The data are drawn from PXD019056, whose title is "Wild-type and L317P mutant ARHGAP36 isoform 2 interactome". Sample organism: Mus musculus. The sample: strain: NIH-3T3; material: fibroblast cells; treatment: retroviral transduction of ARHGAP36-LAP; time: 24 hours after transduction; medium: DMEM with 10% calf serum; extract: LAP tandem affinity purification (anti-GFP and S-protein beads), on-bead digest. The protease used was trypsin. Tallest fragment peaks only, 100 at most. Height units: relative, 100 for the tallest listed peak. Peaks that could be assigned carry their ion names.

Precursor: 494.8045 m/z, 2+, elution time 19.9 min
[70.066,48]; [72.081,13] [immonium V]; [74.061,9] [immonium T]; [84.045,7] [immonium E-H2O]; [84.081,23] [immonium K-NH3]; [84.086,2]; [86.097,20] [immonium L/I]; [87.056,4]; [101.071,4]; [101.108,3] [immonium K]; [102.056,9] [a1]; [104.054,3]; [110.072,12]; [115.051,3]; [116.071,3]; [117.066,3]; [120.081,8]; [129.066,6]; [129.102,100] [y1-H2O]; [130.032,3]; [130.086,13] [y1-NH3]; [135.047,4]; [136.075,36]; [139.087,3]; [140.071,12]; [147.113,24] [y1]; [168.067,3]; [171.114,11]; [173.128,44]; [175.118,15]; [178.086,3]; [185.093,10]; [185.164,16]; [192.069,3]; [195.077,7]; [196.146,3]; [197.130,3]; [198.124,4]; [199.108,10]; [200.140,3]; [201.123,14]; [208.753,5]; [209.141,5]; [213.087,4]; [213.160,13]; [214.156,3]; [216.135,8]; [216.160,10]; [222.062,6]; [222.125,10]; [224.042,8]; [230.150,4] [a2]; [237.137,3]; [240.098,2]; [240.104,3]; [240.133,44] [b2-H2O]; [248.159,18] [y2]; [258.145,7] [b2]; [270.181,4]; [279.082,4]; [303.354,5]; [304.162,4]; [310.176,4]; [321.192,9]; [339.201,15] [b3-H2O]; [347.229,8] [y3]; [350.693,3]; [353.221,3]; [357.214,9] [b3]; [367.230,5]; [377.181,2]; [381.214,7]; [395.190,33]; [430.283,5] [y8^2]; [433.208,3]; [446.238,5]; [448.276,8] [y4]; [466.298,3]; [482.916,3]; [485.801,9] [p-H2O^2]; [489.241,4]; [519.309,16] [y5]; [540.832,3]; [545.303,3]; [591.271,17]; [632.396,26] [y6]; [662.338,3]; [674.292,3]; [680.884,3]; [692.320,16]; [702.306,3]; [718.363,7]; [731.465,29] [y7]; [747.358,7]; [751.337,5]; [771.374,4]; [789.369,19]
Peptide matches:
* EKVLATVTK (high)
Modifications: none
Molecular formula: C44H81N11O14
Matched intensity: 42%
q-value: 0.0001
Organism: Mus musculus
Neutral mass: 987.594 Da